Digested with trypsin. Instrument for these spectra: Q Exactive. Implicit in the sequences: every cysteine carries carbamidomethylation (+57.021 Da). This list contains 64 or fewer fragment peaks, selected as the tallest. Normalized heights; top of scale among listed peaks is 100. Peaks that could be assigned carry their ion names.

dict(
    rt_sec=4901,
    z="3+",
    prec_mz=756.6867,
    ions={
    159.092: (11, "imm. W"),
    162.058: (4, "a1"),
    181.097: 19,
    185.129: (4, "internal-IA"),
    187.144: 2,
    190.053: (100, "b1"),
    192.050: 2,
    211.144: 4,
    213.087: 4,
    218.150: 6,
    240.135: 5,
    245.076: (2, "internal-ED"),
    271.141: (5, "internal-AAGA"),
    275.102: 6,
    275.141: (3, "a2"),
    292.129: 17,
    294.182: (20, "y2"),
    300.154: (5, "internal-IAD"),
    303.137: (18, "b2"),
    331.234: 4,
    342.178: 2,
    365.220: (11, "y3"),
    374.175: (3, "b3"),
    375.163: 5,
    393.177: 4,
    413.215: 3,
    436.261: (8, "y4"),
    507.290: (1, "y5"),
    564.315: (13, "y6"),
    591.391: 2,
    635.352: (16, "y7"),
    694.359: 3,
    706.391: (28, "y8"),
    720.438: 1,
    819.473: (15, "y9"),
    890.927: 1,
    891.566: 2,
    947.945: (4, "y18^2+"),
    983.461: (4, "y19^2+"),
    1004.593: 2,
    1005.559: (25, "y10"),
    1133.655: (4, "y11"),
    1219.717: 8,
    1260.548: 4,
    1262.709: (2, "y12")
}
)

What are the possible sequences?
(ac)-M(ox)IADGSEDEEKWLAAGAAAFK (0.99)

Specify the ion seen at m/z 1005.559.
Assignment for m/z 1005.559: y10, i.e. the last 10 residues (WLAAGAAAFK), charge 1+.

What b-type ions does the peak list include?
b1, b2 and b3.

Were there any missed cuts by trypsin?
Yes, 1: after K11.